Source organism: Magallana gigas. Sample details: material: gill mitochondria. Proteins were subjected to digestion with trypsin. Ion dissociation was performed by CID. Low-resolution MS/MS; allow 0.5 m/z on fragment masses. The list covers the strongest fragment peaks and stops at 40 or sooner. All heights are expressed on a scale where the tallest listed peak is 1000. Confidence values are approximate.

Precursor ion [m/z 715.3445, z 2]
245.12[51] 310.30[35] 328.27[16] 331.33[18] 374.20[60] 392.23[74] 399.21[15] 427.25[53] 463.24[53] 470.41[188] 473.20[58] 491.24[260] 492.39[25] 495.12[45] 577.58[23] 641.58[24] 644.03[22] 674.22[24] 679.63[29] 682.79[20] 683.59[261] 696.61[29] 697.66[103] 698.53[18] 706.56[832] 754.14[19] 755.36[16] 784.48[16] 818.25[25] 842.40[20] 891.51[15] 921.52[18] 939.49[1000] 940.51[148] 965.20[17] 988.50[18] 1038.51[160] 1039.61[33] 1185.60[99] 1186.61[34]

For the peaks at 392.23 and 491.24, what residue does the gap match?
The difference is 99.01, which corresponds to valine (V), residue mass 99.07.

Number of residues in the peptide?
Residues: 12.

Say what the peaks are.
842.40 y7
939.49 y8 +P
470.41 y8 2+
1038.51 y9 +V
1185.60 y10 +F
245.12 b2 +M(ox)P
392.23 b3 +F
491.24 b4 +V
921.52 y8-H2O
374.20 b3-H2O
473.20 b4-H2O
463.24 a4
706.56 precursor-H2O 2+
492.39 b4 isotope
940.51 y8 isotope
1039.61 y9 isotope

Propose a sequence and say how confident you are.
1) M(ox)PFVPSNYFSPK (secure)

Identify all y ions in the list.
y7, y8, y9 and y10.